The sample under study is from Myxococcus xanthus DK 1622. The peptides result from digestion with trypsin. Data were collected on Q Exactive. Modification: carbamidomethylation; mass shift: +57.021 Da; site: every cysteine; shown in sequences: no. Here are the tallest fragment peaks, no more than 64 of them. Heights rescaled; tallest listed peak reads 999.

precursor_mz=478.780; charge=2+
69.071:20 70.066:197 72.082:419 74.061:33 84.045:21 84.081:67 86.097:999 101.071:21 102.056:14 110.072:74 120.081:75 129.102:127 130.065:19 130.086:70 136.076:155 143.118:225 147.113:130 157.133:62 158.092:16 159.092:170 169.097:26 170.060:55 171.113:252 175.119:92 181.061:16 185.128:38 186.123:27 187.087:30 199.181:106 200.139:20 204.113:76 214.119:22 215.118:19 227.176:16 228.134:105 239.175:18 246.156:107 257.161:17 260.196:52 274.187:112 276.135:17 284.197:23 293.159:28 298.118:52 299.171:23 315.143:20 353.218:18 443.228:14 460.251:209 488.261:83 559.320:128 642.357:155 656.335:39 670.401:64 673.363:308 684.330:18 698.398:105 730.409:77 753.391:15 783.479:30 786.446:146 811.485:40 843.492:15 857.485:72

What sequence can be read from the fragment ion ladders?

The neutral mass of the precursor (m/z 478.780, 2+) is 955.545 Da.

With water plus a proton (19.018) as the starting point, the y ladder from the C-terminus reads:
y1 175.119: +156.101 = R
y2 274.187: +99.068 = V
y ion 460.251: +186.064 = possibly W, or A + D, or E + G
y ion 559.320: +99.069 = V
y ion 673.363: +114.043 = N
y ion 786.446: +113.083 = L/I
y ion 857.485: +71.039 = A
Spacing between the final y ion and MH+: 99.07 = V

The b-ion series, read from the N-terminus, with a start of 1.007 (one proton):
b2 171.113: +170.106 = possibly A + V, or G + L/I
b3 284.197: +113.084 = L/I

From these steps alone: VALNV<186.064>VR. Mass does not tell L from I, so L stands for either.

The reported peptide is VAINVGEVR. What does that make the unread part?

GE accounts for the 186.064 gap (calc. 186.064).
Calculated mass 955.545 Da; observed 955.545 Da.

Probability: 0.99
Fragment matches: 72.082 is imm. V, 84.045 is imm. E-H2O, 86.097 is imm. L/I, 102.056 is imm. E, 143.118 is a2, 157.133 is int AI-CO, 158.092 is y1-NH3, 171.113 is b2, 175.119 is y1, 185.128 is int AI, 186.123 is int NV-CO, 200.139 is int IN-CO, 214.119 is int NV, 228.134 is int IN, 257.161 is y2-NH3, 274.187 is y2, 284.197 is b3, 299.171 is int AIN, 443.228 is y4-NH3, 460.251 is y4, 559.320 is y5, 656.335 is y6-NH3, 673.363 is y6, 786.446 is y7, 857.485 is y8